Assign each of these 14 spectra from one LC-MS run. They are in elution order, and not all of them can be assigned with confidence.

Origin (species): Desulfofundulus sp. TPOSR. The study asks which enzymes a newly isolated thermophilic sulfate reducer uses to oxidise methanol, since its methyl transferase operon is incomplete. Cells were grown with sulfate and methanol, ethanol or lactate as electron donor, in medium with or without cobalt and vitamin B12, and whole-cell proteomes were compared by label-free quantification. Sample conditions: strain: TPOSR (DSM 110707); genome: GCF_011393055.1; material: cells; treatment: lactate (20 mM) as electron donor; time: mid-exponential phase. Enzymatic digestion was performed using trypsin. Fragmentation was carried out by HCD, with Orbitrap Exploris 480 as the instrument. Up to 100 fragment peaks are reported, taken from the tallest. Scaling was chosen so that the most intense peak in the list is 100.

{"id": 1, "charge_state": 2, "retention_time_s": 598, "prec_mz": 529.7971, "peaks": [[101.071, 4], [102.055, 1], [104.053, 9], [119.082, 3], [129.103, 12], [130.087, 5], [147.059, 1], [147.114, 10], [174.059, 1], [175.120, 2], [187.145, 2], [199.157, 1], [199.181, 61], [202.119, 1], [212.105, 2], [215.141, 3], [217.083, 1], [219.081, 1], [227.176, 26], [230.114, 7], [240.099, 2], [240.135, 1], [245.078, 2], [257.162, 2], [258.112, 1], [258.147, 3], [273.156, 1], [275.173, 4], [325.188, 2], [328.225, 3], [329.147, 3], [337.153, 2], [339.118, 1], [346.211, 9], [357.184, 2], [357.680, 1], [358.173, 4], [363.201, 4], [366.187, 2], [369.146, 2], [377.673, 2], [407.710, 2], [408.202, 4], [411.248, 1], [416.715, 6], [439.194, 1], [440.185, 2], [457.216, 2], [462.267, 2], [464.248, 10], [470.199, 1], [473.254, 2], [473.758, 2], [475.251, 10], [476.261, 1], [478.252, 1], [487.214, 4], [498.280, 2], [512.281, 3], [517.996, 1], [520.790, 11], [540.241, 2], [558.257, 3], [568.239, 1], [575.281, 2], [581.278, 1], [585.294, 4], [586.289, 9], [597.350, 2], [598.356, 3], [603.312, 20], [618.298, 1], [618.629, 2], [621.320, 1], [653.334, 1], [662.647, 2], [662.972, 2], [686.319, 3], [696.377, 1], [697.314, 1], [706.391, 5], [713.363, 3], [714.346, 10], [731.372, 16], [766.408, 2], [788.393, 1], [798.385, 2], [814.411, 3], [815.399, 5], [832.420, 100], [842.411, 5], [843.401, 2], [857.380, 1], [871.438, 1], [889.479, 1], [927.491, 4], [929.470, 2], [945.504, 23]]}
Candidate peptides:
#1 ILTQQEAQK - 99%
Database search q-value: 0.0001
Peak labels: 147.114 y1, 275.173 y2, 346.211 y3, 475.251 y4, 603.312 y5, 731.372 y6, 366.187 y6 2+, 832.420 y7, 416.715 y7 2+, 945.504 y8, 473.254 y8 2+, 227.176 b2, 328.225 b3, 129.103 y1-H2O, 130.087 y1-NH3, 257.162 y2-H2O, 258.147 y2-NH3, 585.294 y5-H2O, 586.289 y5-NH3, 713.363 y6-H2O, 714.346 y6-NH3, 357.184 y6-H2O 2+, 357.680 y6-NH3 2+, 814.411 y7-H2O, 815.399 y7-NH3, 407.710 y7-H2O 2+, 408.202 y7-NH3 2+, 927.491 y8-H2O, 464.248 y8-H2O 2+, 766.408 b7-H2O, 199.181 a2, 520.790 precursor-H2O 2+, 187.145 int(LT-CO), 202.119 int(TQ-CO), 212.105 int(TQ-H2O), 215.141 int(LT), 230.114 int(TQ), 329.147 int(QEA), 358.173 int(TQQ), 487.214 int(TQQE), 101.071 Imm-Q, 102.055 Imm-E, 473.758 y8 2+ isotope

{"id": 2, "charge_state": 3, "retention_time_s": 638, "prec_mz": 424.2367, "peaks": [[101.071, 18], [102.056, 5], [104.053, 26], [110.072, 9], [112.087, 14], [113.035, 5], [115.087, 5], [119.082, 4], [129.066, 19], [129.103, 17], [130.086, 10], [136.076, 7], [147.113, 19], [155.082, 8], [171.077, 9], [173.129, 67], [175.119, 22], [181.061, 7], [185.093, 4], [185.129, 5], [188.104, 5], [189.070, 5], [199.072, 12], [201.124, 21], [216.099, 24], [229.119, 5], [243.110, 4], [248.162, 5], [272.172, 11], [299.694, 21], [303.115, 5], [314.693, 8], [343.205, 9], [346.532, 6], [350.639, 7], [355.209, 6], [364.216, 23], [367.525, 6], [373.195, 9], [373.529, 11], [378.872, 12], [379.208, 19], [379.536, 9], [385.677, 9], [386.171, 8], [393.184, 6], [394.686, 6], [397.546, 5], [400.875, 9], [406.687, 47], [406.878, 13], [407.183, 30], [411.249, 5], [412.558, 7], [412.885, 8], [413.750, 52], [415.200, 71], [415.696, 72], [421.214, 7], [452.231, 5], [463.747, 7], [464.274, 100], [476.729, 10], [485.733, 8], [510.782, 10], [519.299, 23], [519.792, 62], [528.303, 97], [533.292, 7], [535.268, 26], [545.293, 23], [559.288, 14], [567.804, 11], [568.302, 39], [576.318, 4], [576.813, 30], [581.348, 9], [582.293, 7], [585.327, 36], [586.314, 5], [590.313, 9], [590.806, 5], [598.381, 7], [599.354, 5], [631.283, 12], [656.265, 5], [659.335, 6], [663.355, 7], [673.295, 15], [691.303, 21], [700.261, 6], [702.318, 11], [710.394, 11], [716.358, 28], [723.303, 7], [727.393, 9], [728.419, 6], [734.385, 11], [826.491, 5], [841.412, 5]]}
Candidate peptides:
#1 TNQTVEAVRPR - 99%
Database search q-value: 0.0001
Peak labels: 175.119 y1, 272.172 y2, 598.381 y5, 299.694 y5 2+, 364.216 y6 2+, 826.491 y7, 413.750 y7 2+, 464.274 y8 2+, 528.303 y9 2+, 585.327 y10 2+, 216.099 b2, 411.249 y3-NH3, 581.348 y5-NH3, 710.394 y6-NH3, 355.209 y6-H2O 2+, 519.299 y9-H2O 2+, 519.792 y9-NH3 2+, 576.318 y10-H2O 2+, 576.813 y10-NH3 2+, 199.072 b2-NH3, 188.104 a2, 101.071 Imm-Q, 102.056 Imm-E, 112.087 Imm-R-NH3

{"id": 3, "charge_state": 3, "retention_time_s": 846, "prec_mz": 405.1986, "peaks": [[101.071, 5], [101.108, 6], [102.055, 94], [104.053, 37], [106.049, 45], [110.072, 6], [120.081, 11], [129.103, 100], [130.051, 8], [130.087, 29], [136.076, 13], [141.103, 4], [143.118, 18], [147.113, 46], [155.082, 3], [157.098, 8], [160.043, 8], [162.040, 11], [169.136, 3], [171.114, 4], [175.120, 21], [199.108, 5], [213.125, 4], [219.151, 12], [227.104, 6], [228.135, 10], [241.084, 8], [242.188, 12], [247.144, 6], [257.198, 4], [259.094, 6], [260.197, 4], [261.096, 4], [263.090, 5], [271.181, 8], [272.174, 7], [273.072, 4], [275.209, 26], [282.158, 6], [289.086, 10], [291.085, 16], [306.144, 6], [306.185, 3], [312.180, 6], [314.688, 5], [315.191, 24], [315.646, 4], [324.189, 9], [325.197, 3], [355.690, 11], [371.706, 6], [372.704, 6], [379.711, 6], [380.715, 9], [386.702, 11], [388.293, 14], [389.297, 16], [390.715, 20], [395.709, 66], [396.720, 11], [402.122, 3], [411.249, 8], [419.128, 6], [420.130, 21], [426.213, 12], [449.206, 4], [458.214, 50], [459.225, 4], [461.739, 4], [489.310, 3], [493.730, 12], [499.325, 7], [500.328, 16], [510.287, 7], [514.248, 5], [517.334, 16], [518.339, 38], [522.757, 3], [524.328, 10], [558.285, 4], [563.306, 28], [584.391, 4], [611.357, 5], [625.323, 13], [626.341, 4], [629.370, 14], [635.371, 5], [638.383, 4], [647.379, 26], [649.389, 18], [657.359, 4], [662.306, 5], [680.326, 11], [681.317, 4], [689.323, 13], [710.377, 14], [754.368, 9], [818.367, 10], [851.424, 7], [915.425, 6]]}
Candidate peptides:
#1 AGVAPEMM(ox)VHR - 85%
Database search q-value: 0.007
Peak labels: 175.120 y1, 312.180 y2, 411.249 y3, 558.285 y4, 689.323 y5, 818.367 y6, 915.425 y7, 458.214 y7 2+, 493.730 y8 2+, 228.135 b3, 625.323 y5-CH4SO, 754.368 y6-CH4SO, 851.424 y7-CH4SO, 426.213 y7-CH4SO 2+, 449.206 y7-H2O 2+, 101.071 a2, 102.055 Imm-E, 104.053 Imm-M, 110.072 Imm-H

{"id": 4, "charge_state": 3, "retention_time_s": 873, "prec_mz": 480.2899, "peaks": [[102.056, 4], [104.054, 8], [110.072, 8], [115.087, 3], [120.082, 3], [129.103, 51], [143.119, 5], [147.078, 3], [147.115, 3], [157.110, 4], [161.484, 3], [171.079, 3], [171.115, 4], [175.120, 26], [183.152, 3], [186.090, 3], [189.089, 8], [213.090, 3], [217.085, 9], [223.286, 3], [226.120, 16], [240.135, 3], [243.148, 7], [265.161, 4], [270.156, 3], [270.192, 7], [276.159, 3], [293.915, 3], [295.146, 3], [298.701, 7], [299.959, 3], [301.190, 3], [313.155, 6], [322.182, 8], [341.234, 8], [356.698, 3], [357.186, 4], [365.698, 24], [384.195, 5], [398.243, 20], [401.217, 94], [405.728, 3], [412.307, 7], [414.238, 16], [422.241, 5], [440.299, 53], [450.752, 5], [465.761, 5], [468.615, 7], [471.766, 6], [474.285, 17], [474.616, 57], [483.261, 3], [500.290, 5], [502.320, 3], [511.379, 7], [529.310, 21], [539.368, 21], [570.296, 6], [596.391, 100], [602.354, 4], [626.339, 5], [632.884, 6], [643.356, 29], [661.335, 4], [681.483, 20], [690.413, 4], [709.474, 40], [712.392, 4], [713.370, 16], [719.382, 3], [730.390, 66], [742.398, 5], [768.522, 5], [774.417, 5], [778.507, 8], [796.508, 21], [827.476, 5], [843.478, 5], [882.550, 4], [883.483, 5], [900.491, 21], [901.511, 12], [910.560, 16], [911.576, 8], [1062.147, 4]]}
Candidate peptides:
#1 RIAVVGLSNKPER - 99%
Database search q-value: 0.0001
Peak labels: 175.120 y1, 401.217 y3, 529.310 y4, 265.161 y4 2+, 643.356 y5, 322.182 y5 2+, 730.390 y6, 365.698 y6 2+, 843.478 y7, 422.241 y7 2+, 900.491 y8, 450.752 y8 2+, 500.290 y9 2+, 270.192 b2, 341.234 b3, 171.115 b3 2+, 440.299 b4, 539.368 b5, 596.391 b6, 298.701 b6 2+, 709.474 b7, 796.508 b8, 910.560 b9, 632.884 b12 2+, 157.110 y1-H2O, 384.195 y3-NH3, 626.339 y5-NH3, 713.370 y6-NH3, 356.698 y6-H2O 2+, 357.186 y6-NH3 2+, 883.483 y8-NH3, 778.507 b8-H2O, 412.307 a4, 681.483 a7, 474.285 precursor-H2O 3+, 474.616 precursor-NH3 3+, 243.148 int(NK), 102.056 Imm-E

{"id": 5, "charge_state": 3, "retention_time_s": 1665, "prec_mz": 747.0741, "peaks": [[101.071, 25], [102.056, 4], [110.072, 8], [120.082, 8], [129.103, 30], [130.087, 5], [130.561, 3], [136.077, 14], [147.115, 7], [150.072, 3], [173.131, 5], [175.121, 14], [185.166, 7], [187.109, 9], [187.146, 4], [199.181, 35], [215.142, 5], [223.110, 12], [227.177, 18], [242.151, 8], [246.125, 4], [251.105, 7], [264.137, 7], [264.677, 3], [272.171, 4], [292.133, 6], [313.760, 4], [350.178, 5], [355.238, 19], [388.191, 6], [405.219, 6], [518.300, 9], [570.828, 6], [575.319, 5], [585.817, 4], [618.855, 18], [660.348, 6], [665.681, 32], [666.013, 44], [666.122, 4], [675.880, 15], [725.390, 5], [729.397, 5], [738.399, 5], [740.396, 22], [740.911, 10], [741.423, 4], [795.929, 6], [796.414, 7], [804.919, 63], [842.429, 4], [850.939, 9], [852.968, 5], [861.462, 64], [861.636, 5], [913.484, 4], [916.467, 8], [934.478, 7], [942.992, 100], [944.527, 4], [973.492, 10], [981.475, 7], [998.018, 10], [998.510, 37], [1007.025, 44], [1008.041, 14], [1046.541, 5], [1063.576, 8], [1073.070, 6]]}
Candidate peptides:
#1 LLQYIEENPHFIQPVSRR - 99%
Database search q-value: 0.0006
Peak labels: 175.121 y1, 618.855 y10 2+, 675.880 y11 2+, 740.396 y12 2+, 804.919 y13 2+, 861.462 y14 2+, 942.992 y15 2+, 1007.025 y16 2+, 1063.576 y17 2+, 227.177 b2, 355.238 b3, 518.300 b4, 796.414 y13-NH3 2+, 934.478 y15-NH3 2+, 998.018 y16-H2O 2+, 998.510 y16-NH3 2+, 199.181 a2, 187.109 int(VS), 242.151 int(LQ), 264.137 int(QY-CO), 292.133 int(QY), 405.219 int(LQY), 101.071 Imm-Q, 102.056 Imm-E, 110.072 Imm-H, 120.082 Imm-F, 136.077 Imm-Y

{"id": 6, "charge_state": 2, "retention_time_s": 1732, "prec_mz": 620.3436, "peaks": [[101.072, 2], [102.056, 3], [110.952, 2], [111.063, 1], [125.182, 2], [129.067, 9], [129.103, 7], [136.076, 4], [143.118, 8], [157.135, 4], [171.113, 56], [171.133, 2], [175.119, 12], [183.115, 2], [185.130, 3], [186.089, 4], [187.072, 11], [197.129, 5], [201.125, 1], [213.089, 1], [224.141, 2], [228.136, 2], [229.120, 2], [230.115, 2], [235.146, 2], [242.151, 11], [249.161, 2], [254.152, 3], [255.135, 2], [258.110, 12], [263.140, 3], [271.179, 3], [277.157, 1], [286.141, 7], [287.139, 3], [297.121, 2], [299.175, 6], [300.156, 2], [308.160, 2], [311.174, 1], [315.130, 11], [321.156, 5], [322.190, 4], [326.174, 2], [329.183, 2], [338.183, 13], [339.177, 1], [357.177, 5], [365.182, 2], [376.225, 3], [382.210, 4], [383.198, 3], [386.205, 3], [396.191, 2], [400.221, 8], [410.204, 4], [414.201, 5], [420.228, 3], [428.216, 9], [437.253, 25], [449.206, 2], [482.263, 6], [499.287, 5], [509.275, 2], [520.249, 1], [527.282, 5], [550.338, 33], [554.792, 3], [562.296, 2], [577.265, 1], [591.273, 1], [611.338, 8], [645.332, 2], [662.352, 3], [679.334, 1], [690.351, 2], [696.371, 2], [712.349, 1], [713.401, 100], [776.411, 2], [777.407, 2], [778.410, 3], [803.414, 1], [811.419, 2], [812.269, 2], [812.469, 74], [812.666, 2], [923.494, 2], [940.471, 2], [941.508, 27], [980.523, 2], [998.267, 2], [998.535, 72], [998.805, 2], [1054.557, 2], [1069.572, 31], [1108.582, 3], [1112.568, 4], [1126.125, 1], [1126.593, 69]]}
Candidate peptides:
#1 LGAGEVYIVYR - 99%
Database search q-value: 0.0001
Peak labels: 175.119 y1, 338.183 y2, 437.253 y3, 550.338 y4, 713.401 y5, 812.469 y6, 941.508 y7, 998.535 y8, 1069.572 y9, 1126.593 y10, 171.113 b2, 242.151 b3, 299.175 b4, 428.216 b5, 527.282 b6, 690.351 b7, 321.156 y2-NH3, 420.228 y3-NH3, 696.371 y5-NH3, 923.494 y7-H2O, 980.523 y8-H2O, 1108.582 y10-H2O, 554.792 y10-H2O 2+, 224.141 b3-H2O, 410.204 b5-H2O, 509.275 b6-H2O, 143.118 a2, 271.179 a4, 400.221 a5, 499.287 a6, 662.352 a7, 611.338 precursor-H2O 2+, 101.072 int(GA-CO), 129.067 int(GA), 186.089 int(GAG), 187.072 int(GE), 201.125 int(EV-CO), 229.120 int(EV), 235.146 int(VY-CO), 249.161 int(YI-CO), 258.110 int(AGE), 263.140 int(VY), 277.157 int(YI), 286.141 int(GEV), 315.130 int(GAGE), 357.177 int(AGEV), 376.225 int(VYI), 449.206 int(GEVY), 102.056 Imm-E, 136.076 Imm-Y

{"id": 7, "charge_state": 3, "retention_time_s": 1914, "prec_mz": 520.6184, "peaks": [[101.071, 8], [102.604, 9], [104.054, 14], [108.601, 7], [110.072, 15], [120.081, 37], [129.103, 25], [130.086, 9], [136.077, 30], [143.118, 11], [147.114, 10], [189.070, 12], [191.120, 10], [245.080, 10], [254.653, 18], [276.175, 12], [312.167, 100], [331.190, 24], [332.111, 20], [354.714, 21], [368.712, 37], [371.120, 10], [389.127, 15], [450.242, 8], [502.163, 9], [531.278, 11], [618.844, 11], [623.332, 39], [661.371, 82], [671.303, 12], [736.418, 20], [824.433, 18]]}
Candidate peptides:
#1 RTLHDLYPELFR - 90%
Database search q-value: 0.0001
Peak labels: 661.371 y5, 331.190 y5 2+, 824.433 y6, 254.653 b4 2+, 623.332 b5, 312.167 b5 2+, 736.418 b6, 368.712 b6 2+, 450.242 b7 2+, 110.072 Imm-H, 120.081 Imm-F, 136.077 Imm-Y

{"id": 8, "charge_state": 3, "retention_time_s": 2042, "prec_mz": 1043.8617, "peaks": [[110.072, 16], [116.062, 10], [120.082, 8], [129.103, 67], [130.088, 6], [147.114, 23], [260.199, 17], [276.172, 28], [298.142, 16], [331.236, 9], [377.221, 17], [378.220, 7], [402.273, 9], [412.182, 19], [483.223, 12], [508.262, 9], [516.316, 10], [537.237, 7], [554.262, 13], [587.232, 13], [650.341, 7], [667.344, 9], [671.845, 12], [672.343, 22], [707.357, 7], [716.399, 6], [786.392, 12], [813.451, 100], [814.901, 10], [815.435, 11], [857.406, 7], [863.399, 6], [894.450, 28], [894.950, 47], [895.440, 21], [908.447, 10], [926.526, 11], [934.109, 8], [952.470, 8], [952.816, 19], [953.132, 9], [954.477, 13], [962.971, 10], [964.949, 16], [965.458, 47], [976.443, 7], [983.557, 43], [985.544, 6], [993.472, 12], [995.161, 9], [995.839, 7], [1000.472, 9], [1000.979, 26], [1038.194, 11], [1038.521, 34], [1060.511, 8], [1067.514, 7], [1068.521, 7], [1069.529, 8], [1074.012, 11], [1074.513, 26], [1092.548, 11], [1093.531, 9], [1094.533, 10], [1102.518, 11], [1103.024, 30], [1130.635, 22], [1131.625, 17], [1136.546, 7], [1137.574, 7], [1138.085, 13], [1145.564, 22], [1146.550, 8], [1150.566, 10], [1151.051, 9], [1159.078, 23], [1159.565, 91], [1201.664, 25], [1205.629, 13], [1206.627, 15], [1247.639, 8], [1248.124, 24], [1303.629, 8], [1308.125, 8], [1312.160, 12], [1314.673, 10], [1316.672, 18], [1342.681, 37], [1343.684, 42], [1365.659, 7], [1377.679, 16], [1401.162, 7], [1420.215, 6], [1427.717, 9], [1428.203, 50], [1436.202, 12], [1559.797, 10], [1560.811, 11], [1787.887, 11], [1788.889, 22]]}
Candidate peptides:
#1 FKTMQGYHVLHPMGWDAFGLPAENAAIK - 99%
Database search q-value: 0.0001
Peak labels: 147.114 y1, 260.199 y2, 331.236 y3, 402.273 y4, 516.316 y5, 716.399 y7, 813.451 y8, 926.526 y9, 983.557 y10, 1130.635 y11, 1201.664 y12, 1559.797 y15, 1787.887 y17, 894.450 y17 2+, 962.971 y18 2+, 1137.574 y21 2+, 1247.639 y23 2+, 1427.717 y26 2+, 276.172 b2, 377.221 b3, 508.262 b4, 993.472 b8, 1092.548 b9, 1205.629 b10, 1342.681 b11, 671.845 b11 2+, 964.949 b16 2+, 1000.472 b17 2+, 1074.012 b18 2+, 1102.518 b19 2+, 1159.078 b20 2+, 129.103 y1-H2O, 130.088 y1-NH3, 650.341 y13-NH3 2+, 954.477 y18-NH3 2+, 976.443 b8-NH3, 1074.513 b9-H2O, 1038.194 precursor-NH3 3+, 298.142 int(PAE), 412.182 int(PAEN), 483.223 int(PAENA), 554.262 int(PAENAA), 587.232 int(PMGWD), 110.072 Imm-H, 120.082 Imm-F, 894.950 y17 2+ isotope, 1038.521 precursor-NH3 3+ isotope, 1103.024 b19 2+ isotope, 1138.085 y21 2+ isotope, 1206.627 b10 isotope, 1343.684 b11 isotope, 1560.811 y15 isotope, 1788.889 y17 isotope

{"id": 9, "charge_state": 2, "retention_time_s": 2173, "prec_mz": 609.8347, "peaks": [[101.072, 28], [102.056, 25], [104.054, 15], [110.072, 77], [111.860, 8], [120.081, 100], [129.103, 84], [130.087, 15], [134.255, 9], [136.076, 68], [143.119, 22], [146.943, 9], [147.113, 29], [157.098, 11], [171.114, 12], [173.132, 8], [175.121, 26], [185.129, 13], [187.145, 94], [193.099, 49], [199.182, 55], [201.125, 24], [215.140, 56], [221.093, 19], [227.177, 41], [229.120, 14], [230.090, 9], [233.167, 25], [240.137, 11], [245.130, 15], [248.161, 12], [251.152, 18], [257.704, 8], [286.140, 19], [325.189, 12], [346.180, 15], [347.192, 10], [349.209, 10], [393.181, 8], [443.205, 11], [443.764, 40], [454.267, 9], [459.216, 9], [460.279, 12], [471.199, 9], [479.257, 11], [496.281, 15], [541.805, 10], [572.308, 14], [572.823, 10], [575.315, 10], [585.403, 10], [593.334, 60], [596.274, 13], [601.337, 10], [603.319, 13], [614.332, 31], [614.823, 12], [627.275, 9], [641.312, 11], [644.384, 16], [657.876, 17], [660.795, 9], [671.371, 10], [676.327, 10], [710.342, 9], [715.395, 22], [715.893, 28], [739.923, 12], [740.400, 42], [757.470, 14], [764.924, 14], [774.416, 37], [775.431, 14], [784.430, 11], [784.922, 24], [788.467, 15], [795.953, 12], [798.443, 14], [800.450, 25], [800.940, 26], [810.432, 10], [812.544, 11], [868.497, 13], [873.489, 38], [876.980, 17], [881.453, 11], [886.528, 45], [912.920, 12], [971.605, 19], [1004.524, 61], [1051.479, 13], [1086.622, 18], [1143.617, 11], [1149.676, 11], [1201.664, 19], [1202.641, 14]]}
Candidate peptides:
#1 TLMVWQLAEK - 99%
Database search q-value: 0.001
Peak labels: 147.113 y1, 347.192 y3, 460.279 y4, 774.416 y6, 873.489 y7, 1004.524 y8, 215.140 b2, 346.180 b3, 129.103 y1-H2O, 130.087 y1-NH3, 187.145 a2, 101.072 Imm-Q, 102.056 Imm-E, 104.054 Imm-M

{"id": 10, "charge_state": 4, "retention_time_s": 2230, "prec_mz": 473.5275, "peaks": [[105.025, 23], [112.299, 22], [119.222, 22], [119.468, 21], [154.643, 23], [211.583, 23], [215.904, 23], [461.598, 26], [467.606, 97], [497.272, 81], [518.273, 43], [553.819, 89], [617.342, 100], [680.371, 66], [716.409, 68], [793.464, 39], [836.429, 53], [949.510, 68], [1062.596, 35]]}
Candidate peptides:
#1 IGSALIHADALLVVSHFK - 90%
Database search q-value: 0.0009
Peak labels: 518.273 y4, 617.342 y5, 716.409 y6, 949.510 b10, 1062.596 b11

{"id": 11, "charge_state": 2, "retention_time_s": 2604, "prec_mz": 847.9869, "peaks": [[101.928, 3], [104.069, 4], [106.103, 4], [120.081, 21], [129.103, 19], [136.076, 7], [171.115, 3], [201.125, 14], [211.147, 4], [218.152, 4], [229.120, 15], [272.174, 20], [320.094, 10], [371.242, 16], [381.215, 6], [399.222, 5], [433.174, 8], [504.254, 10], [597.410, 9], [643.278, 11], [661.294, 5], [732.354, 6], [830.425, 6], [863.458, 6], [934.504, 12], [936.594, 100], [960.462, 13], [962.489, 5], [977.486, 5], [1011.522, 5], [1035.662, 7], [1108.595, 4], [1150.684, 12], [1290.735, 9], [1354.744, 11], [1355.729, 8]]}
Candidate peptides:
#1 DIPILITAVTDPVEAK - 60%
Peak labels: 218.152 y2, 229.120 b2, 936.594 b9, 129.103 y1-H2O, 201.125 a2
Probably mixed in: EVLGM(ox)DVPLELIVPR, charge 2, m/z 848.48; its peaks: 272.174 y2, 371.242 y3, 399.222 b4, 597.410 y5, 1035.662 y9, 1150.684 y10, 1354.744 y12

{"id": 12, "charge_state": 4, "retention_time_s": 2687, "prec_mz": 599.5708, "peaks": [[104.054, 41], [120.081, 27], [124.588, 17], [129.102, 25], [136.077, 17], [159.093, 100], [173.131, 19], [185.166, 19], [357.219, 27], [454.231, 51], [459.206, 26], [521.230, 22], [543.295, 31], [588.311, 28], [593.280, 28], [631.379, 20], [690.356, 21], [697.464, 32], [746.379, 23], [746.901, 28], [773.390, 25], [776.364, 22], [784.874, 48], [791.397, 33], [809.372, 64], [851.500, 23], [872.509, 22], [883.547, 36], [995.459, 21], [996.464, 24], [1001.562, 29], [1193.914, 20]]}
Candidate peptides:
#1 IRSADFTLDDFLEQLQEVKK - 90%
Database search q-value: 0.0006
Peak labels: 631.379 y5, 872.509 y7, 1001.562 y8, 746.379 y12 2+, 357.219 b3, 543.295 b5, 690.356 b6, 791.397 b7, 129.102 y1-H2O, 773.390 b7-H2O, 120.081 Imm-F

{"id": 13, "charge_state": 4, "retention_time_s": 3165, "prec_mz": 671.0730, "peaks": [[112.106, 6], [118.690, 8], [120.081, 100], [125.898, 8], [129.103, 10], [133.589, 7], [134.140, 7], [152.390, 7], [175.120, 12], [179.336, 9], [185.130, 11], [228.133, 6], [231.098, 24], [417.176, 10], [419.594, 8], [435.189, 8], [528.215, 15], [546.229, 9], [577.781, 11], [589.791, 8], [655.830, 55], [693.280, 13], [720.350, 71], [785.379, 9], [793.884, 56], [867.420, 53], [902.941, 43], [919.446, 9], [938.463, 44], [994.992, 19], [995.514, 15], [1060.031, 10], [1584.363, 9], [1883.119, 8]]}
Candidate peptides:
#1 EEGFTEIAAFFEGVARVEEEHER - 90%
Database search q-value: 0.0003
Peak labels: 175.120 y1, 577.781 y9 2+, 655.830 y11 2+, 720.350 y12 2+, 793.884 y13 2+, 867.420 y14 2+, 902.941 y15 2+, 938.463 y16 2+, 994.992 y17 2+, 693.280 b6, 785.379 y13-NH3 2+, 546.229 b5-H2O, 231.098 a2, 185.130 int(IA), 228.133 int(GVA), 435.189 int(EGFT), 120.081 Imm-F

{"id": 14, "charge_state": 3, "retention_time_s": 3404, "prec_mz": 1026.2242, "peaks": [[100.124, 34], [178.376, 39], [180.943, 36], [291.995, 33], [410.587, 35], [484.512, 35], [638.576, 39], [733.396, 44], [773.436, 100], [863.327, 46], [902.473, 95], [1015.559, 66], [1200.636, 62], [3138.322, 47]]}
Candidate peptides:
#1 LSLPDNPEPFILEQLAVNAIEPLAVSMR - 60%
Peak labels: 773.436 y7, 902.473 y8, 1015.559 y9, 1200.636 y11